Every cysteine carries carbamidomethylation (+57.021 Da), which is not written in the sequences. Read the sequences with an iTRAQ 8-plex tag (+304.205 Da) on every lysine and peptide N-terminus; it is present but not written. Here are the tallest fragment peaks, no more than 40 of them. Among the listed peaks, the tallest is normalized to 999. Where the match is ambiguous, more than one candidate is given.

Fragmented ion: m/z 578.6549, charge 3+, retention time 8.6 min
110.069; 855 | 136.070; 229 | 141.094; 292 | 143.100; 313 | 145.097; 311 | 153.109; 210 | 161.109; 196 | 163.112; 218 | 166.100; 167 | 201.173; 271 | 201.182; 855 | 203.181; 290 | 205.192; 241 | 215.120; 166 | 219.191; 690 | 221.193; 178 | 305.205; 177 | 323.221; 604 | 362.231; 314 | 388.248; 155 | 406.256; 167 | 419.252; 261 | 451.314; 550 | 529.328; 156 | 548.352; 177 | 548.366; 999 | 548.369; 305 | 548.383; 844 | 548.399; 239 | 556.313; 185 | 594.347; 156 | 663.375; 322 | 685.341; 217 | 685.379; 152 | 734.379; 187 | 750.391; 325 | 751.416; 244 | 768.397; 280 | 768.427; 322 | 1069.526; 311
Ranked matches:
- TSTSSMTSVPK (firm)
Chemical formula: C59[13C]14H128N18[15N]2O25S; Precursor mass error: -3.6 ppm; Matched intensity: 12%; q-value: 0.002; Source protein: 26S proteasome non-ATPase regulatory subunit 2 homolog (Ahy_A03g015199, A0A445E060); Location: 75-85; Observed mass: 1732.943 Da
Labelled peaks: 451.314 y1, 750.391 b5-H2O, 548.369 y2, 768.397 b5, 406.256 b1

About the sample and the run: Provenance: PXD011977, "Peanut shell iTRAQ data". Origin (species): Arachis hypogaea. Experimental condition: run type: fraction series; material: shell; extract: high-pH reversed-phase peptide fraction; itraq channels: mixed treatment conditions. The proteins had been digested by trypsin. Acquisition was done on TripleTOF 5600.